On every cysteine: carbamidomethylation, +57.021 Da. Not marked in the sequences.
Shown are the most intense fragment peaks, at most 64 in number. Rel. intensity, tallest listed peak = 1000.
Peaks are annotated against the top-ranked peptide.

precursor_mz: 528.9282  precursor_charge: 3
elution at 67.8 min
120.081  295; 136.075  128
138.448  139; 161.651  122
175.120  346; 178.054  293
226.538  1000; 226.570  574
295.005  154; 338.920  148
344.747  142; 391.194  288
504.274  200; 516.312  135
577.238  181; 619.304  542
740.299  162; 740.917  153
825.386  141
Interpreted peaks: 120.081 immonium F; 136.075 immonium Y; 175.120 y1+; 391.194 y3+; 504.274 y4+; 577.238 b4+; 619.304 y5+; 740.299 b5+
Rank 1: FYHEYILDITDR, probability 0.99
Molecular formula: C74H105N17O22
Theoretical neutral mass: 1583.7620 Da
Error: +0.5 ppm
Bond coverage: 6 of 11
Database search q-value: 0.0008
Protein match: SDR family oxidoreductase (ENT78_00625, A0A7V4KBQ2)
Precursor neutral mass: 1583.763 Da
Specificity: one end was not made by the enzyme
Stretches of unproven order: F1-E4, T10-D11

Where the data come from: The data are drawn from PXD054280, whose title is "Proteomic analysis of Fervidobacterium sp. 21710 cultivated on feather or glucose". The study asks which enzymes the thermophilic anaerobic bacterium Fervidobacterium sp. 21710 uses to degrade chicken feather keratin. Cells were grown with feather or glucose as sole carbon source, and both the cellular proteome and the exoproteome were analysed by label-free shotgun proteomics and compared between feather and glucose cultures. Experimental condition: organism: Fervidobacterium sp; strain: DSM 21710; genome: CP126500. The protease used was trypsin. Instrument for these spectra: Orbitrap Exploris 480.